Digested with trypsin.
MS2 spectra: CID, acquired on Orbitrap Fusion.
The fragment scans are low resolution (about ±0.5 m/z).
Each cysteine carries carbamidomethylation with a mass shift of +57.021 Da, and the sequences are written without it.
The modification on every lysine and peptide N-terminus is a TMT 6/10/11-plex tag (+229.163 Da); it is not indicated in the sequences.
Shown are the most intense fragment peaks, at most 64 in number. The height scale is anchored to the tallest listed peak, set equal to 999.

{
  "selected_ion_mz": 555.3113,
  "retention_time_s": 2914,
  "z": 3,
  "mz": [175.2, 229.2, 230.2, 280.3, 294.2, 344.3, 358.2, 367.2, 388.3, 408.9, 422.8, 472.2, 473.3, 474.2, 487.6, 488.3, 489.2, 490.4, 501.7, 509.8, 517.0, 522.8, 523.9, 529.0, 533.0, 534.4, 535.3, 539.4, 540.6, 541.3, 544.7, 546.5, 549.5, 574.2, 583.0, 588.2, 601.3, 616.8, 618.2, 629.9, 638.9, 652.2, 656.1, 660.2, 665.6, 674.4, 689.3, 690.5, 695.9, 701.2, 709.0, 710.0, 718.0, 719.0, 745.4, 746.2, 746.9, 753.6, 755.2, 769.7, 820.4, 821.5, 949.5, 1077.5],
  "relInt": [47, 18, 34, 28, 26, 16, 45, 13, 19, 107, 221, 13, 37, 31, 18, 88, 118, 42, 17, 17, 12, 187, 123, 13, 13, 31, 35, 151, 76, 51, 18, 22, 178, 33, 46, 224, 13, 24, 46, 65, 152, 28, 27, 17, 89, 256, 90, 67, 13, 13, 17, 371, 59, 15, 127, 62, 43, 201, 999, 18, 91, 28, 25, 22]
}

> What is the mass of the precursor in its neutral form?
By the relation M = (m/z − 1.00728) × 3, M is 1662.912 Da.

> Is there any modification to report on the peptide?
Modifications to report: none.

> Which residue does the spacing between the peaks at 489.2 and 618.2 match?
A gap of 129.0 fits glutamate (E), residue mass 129.0.

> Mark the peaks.
mz,ion
175.2,y1
489.2,y5
618.2,y6
689.3,y7
820.4,y8
949.5,y9
1077.5,y10
539.4,y10^2+
294.2,b1^2+
358.2,b2^2+
422.8,b3^2+
488.3,b4^2+
588.2,b6^2+
638.9,b7^2+
674.4,b8^2+
710.0,b9^2+
745.4,b10^2+
629.9,b7-H2O^2+
665.6,b8-H2O^2+
549.5,precursor-H2O^3+
490.4,y5 M+1
821.5,y8 M+1

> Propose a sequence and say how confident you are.
1. KQEMAETAAAR | 0.99

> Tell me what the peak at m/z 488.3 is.
The annotation at m/z 488.3 is b4^2+, which stands for the first 4 residues (KQEM), charge 2+.